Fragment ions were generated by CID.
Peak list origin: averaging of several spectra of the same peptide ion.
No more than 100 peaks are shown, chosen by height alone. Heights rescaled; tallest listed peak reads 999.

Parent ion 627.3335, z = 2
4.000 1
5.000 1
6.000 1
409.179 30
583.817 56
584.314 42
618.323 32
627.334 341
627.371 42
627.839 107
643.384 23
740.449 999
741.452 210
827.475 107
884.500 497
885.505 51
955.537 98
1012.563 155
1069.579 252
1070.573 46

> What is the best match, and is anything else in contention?
SPGGAGSPGAVLGAR
Assignment confidence: firm, 99%

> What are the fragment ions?
  409.179 b6-H2O
  583.817 y14 2+
  584.314 y14 2+ M+1
  618.323 precursor-H2O 2+
  627.334 precursor 2+
  627.839 precursor 2+ M+1
  643.384 y7
  740.449 y8
  741.452 y8 M+1
  827.475 y9
  884.500 y10
  885.505 y10 M+1
  955.537 y11
  1012.563 y12
  1069.579 y13
  1070.573 y13 M+1

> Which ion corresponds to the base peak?
The signal at m/z 740.449 corresponds to y8, namely the last 8 residues (PGAVLGAR), charge 1+.

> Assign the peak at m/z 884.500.
m/z 884.500: y10, the last 10 residues (GSPGAVLGAR), charge 1+.

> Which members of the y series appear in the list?
y7, y8, y9, y10, y11, y12, y13 and y14.